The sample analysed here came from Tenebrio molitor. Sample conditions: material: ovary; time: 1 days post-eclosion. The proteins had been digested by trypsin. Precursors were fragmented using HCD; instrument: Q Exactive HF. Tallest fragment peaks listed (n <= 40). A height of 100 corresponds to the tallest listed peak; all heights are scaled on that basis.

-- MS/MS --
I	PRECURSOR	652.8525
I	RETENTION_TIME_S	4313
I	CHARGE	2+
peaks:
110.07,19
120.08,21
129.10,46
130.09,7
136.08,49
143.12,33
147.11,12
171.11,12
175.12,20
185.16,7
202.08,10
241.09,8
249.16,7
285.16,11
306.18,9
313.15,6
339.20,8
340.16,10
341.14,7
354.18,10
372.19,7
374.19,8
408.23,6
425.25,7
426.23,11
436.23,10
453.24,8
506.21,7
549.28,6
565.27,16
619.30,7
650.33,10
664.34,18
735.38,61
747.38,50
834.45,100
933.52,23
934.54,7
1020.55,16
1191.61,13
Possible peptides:
#1 IGNSVVAVENFR: 0.99
Formula: C57H93N17O18; Monoisotopic mass: 1303.6884 Da; Matched intensity: 55%; Backbone bonds with an ion: 10 of 11; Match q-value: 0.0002; Order not fixed by the main ion series: N10-F11
Assigned peaks: 120.08 = imm F, 143.12 = a(2), 171.11 = b(2), 175.12 = y(1), 202.08 = internal NS, 285.16 = b(3), 354.18 = b(4)-H2O, 372.19 = b(4), 436.23 = y(3), 453.24 = b(5)-H2O, 565.27 = y(4), 664.34 = y(5), 735.38 = y(6), 834.45 = y(7), 933.52 = y(8), 1020.55 = y(9), 1191.61 = y(11)